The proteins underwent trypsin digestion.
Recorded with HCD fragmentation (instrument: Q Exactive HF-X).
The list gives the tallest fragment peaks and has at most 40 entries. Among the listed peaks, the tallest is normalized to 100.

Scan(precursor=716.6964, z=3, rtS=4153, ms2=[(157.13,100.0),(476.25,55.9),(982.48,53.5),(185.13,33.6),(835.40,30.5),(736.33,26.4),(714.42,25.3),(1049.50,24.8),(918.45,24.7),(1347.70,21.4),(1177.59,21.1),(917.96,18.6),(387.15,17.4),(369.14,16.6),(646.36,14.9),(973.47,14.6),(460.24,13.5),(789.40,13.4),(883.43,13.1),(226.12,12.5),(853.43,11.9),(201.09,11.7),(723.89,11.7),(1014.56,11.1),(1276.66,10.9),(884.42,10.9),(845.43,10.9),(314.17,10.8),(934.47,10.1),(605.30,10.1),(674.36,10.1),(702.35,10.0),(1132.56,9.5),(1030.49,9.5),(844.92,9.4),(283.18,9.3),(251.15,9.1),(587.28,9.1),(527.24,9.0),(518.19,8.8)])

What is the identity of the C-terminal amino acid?
Lysine (K).

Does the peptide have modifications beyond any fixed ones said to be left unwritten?
No modification to report.

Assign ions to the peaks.
y4 476.25, y5 605.30, y6 736.33, y7 835.40, y8 934.47, y9 1049.50, y10 1177.59, y11 1276.66, y12 1347.70, y12^2 674.36, y13^2 723.89, y14^2 789.40, y15^2 853.43, y16^2 917.96, y17^2 982.48, b2 185.13, b3 314.17, y5-H2O 587.28, y15-NH3^2 844.92, y17-H2O^2 973.47, a2 157.13, int(EEQ-H2O) 369.14, int(EEQ) 387.15, int(EEQM) 518.19, y15-NH3^2 iso1 845.43, y16^2 iso1 918.45

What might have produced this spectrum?
AIEEQMVAVKDVVMEPTMK (0.99)

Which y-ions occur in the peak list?
y4, y5, y6, y7, y8, y9, y10, y11, y12, y13, y14, y15, y16 and y17.

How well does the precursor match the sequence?
That is an error of -0.1 ppm, since the calculated m/z is 716.6965.